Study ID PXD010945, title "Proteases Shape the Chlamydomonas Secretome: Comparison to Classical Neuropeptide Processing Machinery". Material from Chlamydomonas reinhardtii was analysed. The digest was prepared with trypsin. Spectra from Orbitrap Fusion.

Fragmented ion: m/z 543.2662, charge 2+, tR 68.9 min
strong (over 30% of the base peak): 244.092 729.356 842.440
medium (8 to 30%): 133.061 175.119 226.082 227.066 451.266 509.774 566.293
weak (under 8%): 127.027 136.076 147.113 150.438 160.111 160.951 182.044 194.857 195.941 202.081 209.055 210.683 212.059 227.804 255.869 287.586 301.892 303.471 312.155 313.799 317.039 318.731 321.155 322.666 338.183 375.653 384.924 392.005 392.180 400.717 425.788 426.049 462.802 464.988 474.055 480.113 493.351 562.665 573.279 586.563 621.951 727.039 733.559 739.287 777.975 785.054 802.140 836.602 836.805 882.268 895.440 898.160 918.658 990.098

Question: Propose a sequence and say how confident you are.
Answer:
- DQIYDIYR [99%]

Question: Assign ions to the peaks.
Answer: 136.076 Imm-Y, 175.119 y1, 226.082 b2-H2O, 227.066 b2-NH3, 244.092 b2, 321.155 y2-NH3, 338.183 y2, 392.180 int IYD, 451.266 y3, 566.293 y4, 729.356 y5, 842.440 y6

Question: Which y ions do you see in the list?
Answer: y1, y2, y3, y4, y5 and y6.

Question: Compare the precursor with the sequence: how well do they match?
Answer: Calculated m/z: 543.2667; error: -1.0 ppm.